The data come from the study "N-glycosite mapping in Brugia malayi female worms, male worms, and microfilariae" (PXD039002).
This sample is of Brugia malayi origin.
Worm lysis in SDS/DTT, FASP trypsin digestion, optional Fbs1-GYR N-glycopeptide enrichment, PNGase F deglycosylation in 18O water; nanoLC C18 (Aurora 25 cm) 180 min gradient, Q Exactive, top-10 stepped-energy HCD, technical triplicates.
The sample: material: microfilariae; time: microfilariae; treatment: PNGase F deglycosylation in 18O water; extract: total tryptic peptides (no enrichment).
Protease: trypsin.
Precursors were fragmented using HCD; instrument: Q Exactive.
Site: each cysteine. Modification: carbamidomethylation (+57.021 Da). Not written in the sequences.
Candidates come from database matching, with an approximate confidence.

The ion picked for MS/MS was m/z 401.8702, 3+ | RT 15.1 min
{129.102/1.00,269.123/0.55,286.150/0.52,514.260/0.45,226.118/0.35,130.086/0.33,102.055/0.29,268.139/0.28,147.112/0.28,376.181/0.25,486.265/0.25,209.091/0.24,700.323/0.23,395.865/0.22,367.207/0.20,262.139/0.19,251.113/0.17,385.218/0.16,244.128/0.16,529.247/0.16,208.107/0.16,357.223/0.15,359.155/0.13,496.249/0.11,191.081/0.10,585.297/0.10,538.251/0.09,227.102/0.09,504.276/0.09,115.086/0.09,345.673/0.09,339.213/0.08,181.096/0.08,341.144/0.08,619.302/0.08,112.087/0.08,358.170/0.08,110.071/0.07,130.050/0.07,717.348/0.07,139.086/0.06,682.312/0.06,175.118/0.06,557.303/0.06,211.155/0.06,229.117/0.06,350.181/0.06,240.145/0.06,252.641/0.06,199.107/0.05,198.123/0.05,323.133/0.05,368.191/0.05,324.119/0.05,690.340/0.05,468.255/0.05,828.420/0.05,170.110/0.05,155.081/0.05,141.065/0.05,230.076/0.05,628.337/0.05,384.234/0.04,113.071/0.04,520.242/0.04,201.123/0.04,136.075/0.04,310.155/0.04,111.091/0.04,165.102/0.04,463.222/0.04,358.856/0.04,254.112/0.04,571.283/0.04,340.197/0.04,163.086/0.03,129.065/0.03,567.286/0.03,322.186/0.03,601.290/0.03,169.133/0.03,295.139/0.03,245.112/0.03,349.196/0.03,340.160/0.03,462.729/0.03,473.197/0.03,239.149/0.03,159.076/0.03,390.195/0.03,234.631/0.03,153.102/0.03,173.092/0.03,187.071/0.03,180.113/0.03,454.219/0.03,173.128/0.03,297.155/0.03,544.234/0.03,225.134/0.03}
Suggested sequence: ERVEADKNDK [almost certain, 99%]
Mods: none
Formula: C48H82N16O20
Cleavages seen: 9 of 9
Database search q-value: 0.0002
Source protein: Heat shock protein 90 (bma-hsp-90, A0A0H5S7Y7)
Residues: 630-639
Species: Brugia malayi
Neutral mass: 1202.589 Da
Order taken from the database: none
Peaks accounted for: 102.055 a1, 112.087 R-NH3 immonium, 129.102 y1-H2O, 130.086 y1-NH3, 147.112 y1, 159.076 int(AD-CO), 187.071 int(AD), 201.123 int(VE-CO), 229.117 int(VE), 230.076 int(ND), 244.128 y2-H2O, 245.112 y2-NH3, 252.641 y4(2+), 262.139 y2, 268.139 b2-H2O, 269.123 b2-NH3, 286.150 b2, 310.155 y5(2+), 345.673 y6(2+), 357.223 a3, 358.170 y3-H2O, 358.856 y9(3+), 359.155 y3-NH3, 367.207 b3-H2O, 368.191 b3-NH3, 376.181 y3, 385.218 b3, 395.865 precursor-H2O(3+), 462.729 b8-H2O(2+), 463.222 b8-NH3(2+), 473.197 int(DKND), 486.265 y4-H2O, 496.249 b4-H2O, 504.276 y4, 514.260 b4, 520.242 b9-H2O(2+), 529.247 b9(2+), 557.303 a5, 567.286 b5-H2O, 585.297 b5, 601.290 y5-H2O, 619.302 y5, 682.312 b6-H2O, 690.340 y6, 700.323 b6, 828.420 b7